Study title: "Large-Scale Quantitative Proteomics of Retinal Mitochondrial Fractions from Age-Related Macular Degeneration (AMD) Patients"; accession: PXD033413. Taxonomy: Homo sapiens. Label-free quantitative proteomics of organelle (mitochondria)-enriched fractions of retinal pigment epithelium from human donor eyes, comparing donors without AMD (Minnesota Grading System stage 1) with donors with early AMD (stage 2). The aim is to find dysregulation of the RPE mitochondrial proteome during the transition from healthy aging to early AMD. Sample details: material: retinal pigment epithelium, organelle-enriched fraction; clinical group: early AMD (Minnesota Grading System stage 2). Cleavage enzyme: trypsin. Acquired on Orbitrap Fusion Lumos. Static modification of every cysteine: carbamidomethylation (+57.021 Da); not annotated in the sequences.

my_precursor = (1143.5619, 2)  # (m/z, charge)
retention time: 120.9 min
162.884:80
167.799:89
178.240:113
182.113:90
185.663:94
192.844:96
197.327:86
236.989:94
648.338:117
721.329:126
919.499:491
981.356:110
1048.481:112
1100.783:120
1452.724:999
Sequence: FGSSVAGDIPTGFMPPQVPEPR
Chance of being right: 60%
Other contenders: none close
Observed mass: 2285.109 Da
Peak identities:
162.884:80 (n/a)
167.799:89 (n/a)
178.240:113 (n/a)
182.113:90 (n/a)
185.663:94 (n/a)
192.844:96 (n/a)
197.327:86 (n/a)
236.989:94 (n/a)
648.338:117 (int. PPQVPE)
721.329:126 (b8)
919.499:491 (y8)
981.356:110 (n/a)
1048.481:112 (n/a)
1100.783:120 (n/a)
1452.724:999 (y13)